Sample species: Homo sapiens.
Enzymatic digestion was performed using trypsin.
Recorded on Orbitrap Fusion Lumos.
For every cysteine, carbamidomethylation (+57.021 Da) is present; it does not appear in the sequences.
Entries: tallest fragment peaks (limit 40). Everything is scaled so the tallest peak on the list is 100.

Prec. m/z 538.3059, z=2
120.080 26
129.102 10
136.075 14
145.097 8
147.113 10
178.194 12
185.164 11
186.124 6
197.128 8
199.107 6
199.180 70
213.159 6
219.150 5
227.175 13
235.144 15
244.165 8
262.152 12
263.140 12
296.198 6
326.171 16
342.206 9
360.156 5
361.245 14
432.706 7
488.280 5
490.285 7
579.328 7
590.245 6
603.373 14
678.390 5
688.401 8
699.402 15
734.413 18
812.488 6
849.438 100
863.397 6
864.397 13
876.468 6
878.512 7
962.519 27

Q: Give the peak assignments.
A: 147.113: y1; 361.245: y3; 490.285: y4; 603.373: y5; 734.413: y6; 849.438: y7; 962.519: y8; 227.175: b2; 342.206: b3; 129.102: y1-H2O; 199.180: a2; 360.156: int. LDM

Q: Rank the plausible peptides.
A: LLDMIETLK
Estimated probability: 99%
Other possibilities: none